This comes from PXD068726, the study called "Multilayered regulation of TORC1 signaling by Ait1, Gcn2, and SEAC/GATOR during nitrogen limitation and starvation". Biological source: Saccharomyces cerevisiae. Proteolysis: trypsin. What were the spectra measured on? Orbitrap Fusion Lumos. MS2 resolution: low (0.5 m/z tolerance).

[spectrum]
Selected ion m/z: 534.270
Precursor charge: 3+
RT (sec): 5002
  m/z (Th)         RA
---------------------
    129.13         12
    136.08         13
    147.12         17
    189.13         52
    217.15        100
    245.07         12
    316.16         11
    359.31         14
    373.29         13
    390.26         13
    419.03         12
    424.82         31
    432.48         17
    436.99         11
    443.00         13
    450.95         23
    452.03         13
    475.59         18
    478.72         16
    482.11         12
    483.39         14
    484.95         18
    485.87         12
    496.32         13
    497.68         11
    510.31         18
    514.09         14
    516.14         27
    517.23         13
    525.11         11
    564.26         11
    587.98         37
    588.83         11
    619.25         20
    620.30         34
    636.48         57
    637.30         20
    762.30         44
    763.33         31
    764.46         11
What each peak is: [(147.12, "y1 +K"), (564.26, "y5"), (762.30, "y7 +PT"), (478.72, "y9^2 +GH"), (514.09, "y10^2 +A"), (587.98, "y11^2 +F"), (636.48, "y12^2 +P"), (424.82, "y12^3"), (217.15, "b2 +SE"), (129.13, "y1-H2O"), (510.31, "b10-H2O^2"), (189.13, "a2")]
Best match: SELPFAGHPTIGSC(+57.02)K (almost certain)
Modifications: carbamidomethylation on C14
Monoisotopic mass: 1599.7715 Da
Share of listed intensity explained: 48%
Protein match: Uncharacterized isomerase YHI9 (YHI9, P38765)
Location: 75-89
Observed mass: 1599.788 Da